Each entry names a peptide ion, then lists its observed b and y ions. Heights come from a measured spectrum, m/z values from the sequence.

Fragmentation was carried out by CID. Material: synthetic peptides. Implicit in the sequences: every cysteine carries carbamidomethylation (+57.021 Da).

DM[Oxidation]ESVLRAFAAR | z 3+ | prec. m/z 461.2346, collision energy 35
246.16: 50 [y(2)], 263.07: 90 [b(2)],
317.19: 40 [y(3)], 392.11: 40 [b(3)],
402.75: 110 [y(7)^2], 424.20: 40 [b(7)^2],
452.28: 80 [y(8)^2], 479.14: 10 [b(4)],
495.80: 250 [y(9)^2], 533.26: 40 [b(9)^2],
535.30: 50 [y(5)], 560.32: 999 [y(10)^2],
568.77: 10 [b(10)^2], 633.83: 10 [y(11)^2]

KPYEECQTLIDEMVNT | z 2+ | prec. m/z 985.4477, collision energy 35
333.18: 40 [y(3)], 389.22: 30 [b(3)],
464.22: 60 [y(4)], 518.26: 50 [b(4)],
575.27: 40 [b(9)^2], 593.26: 50 [y(5)],
631.81: 20 [b(10)^2], 647.30: 100 [b(5)],
689.32: 120 [b(11)^2], 708.29: 140 [y(6)],
753.84: 420 [b(12)^2], 807.33: 120 [b(6)],
819.36: 430 [b(13)^2], 821.37: 190 [y(7)],
868.90: 689 [b(14)^2], 925.92: 999 [b(15)^2],
934.46: 80 [y(8)], 935.39: 200 [b(7)],
1035.50: 40 [y(9)], 1036.44: 190 [b(8)],
1149.52: 519 [b(9)], 1163.56: 20 [y(10)],
1262.61: 979 [b(10)], 1323.59: 30 [y(11)],
1377.64: 270 [b(11)], 1452.63: 10 [y(12)],
1506.68: 230 [b(12)], 1581.68: 20 [y(13)],
1637.72: 270 [b(13)], 1736.79: 280 [b(14)],
1744.74: 20 [y(14)]

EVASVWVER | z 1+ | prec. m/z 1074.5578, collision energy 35
387.19: 20 [b(4)], 403.23: 40 [y(3)],
486.26: 70 [b(5)], 589.31: 100 [y(4)],
672.34: 120 [b(6)], 688.38: 120 [y(5)],
771.40: 90 [b(7)], 775.41: 150 [y(6)],
846.45: 90 [y(7)], 900.45: 70 [b(8)],
945.52: 999 [y(8)]

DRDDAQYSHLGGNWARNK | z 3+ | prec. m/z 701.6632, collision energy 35
251.60: 23 [b(4)^2], 272.14: 23 [b(2)],
387.16: 70 [b(3)], 417.26: 23 [y(3)],
423.22: 23 [y(7)^2], 476.19: 46 [b(8)^2],
488.29: 70 [y(4)], 502.19: 232 [b(4)],
508.28: 70 [y(9)^2], 544.72: 465 [b(9)^2],
573.23: 70 [b(5)], 576.80: 139 [y(10)^2],
601.27: 418 [b(10)^2], 629.78: 186 [b(11)^2],
658.29: 139 [b(12)^2], 674.37: 163 [y(5)],
715.31: 46 [b(13)^2], 788.42: 70 [y(6)],
801.40: 186 [y(14)^2], 808.35: 70 [b(14)^2],
843.87: 46 [b(15)^2], 845.44: 163 [y(7)],
858.91: 70 [y(15)^2], 864.35: 232 [b(7)],
902.46: 999 [y(8)], 916.43: 116 [y(16)^2],
921.92: 93 [b(16)^2], 951.38: 325 [b(8)],
978.94: 46 [b(17)^2], 1015.54: 325 [y(9)],
1088.44: 93 [b(9)], 1152.60: 46 [y(10)]

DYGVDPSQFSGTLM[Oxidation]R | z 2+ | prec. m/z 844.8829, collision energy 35
279.10: 80 [b(2)], 322.15: 20 [y(2)],
336.12: 180 [b(3)], 435.19: 160 [b(4)],
521.75: 20 [y(9)^2], 536.29: 30 [y(4)],
550.21: 240 [b(5)], 570.28: 240 [y(10)^2],
593.31: 140 [y(5)], 647.27: 10 [b(6)],
677.33: 30 [y(12)^2], 680.34: 220 [y(6)],
705.84: 240 [y(13)^2], 734.30: 30 [b(7)],
787.37: 60 [y(14)^2], 827.41: 340 [y(7)],
862.36: 90 [b(8)], 955.47: 70 [y(8)],
1009.43: 120 [b(9)], 1042.50: 50 [y(9)],
1096.46: 60 [b(10)], 1139.55: 999 [y(10)],
1153.48: 10 [b(11)], 1254.58: 609 [y(11)],
1367.61: 20 [b(13)], 1410.67: 20 [y(13)],
1514.65: 20 [b(14)]